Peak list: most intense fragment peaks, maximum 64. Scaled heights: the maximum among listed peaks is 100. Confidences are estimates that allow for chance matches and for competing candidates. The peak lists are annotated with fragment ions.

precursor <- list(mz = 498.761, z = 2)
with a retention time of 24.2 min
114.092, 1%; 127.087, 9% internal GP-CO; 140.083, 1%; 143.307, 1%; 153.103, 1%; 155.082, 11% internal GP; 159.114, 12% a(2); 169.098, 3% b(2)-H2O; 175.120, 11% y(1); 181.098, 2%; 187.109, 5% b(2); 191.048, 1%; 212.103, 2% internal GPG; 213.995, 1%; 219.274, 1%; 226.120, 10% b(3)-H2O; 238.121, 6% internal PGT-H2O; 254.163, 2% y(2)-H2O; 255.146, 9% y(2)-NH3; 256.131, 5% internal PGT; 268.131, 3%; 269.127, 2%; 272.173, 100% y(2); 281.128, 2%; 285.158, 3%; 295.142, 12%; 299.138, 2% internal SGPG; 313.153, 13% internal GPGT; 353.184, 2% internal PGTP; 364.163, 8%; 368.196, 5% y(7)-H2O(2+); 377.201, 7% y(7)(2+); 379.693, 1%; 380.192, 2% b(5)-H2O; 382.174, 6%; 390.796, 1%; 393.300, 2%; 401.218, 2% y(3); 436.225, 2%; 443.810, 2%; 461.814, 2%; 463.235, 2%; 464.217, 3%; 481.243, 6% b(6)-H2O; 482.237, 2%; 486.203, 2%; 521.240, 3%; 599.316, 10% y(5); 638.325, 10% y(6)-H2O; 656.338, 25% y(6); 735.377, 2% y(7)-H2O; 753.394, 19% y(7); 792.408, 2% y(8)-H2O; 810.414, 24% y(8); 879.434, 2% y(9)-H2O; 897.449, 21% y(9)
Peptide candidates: {"VSGPGTPEPR": "secure"}
Modifications: none
Elemental formula: C42H69N13O15
Bonds covered: 8 of 9
Precursor neutral mass: 995.507 Da

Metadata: Source organism: Homo sapiens. The experiment used HCD for fragmentation.